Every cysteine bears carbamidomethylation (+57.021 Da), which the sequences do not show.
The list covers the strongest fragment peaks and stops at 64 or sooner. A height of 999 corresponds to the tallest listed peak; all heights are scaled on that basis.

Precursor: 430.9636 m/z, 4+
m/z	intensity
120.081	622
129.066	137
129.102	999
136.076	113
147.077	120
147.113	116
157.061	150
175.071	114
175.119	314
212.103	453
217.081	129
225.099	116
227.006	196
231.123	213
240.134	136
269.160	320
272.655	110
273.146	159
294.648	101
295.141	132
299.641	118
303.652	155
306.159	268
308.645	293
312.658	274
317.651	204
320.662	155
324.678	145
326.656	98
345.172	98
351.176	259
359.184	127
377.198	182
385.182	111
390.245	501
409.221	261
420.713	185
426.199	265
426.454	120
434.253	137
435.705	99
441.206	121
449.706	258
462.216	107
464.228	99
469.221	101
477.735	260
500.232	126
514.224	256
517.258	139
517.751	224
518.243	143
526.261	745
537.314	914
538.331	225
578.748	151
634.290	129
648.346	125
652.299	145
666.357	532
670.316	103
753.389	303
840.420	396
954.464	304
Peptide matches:
1. EKHSSTPNSSEFSRK, very strong, 99%
Molecular formula: C71H113N23O27; Precursor mass error: +4.4 ppm; Matched intensity: 63%; Backbone bonds with an ion: 8 of 14; Organism: Homo sapiens; Precursor neutral mass: 1719.825 Da
Peak identities: y1-H2O+ at 129.102, y4+ at 537.314, y9++ at 526.261, imm(F) at 120.081, y5+ at 666.357, y3+ at 390.245, internal-PN at 212.103, y7+ at 840.420, y4++ at 269.160, y8+ at 954.464, y6+ at 753.389, y8++ at 477.735, y9+++ at 351.176, y9-NH3++ at 517.751, y7++ at 420.713, y6++ at 377.198, internal-SS-H2O at 157.061, b6-H2O+ at 652.299, y5-H2O++ at 324.678, y9-H2O++ at 517.258, b2-H2O+ at 240.134, internal-SE at 217.081, y5-H2O+ at 648.346, b8++ at 441.206, p-H2O++++ at 426.454, internal-SS-CO at 147.077, y1+ at 147.113, internal-HS at 225.099, internal-SS at 175.071, b6+ at 670.316, y8-NH3++ at 469.221, b4-H2O+ at 464.228, b6-H2O++ at 326.656

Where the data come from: The sample originates from Homo sapiens. Proteins were digested with trypsin. The instrument in this experiment was Orbitrap Exploris 480; ions were fragmented by HCD.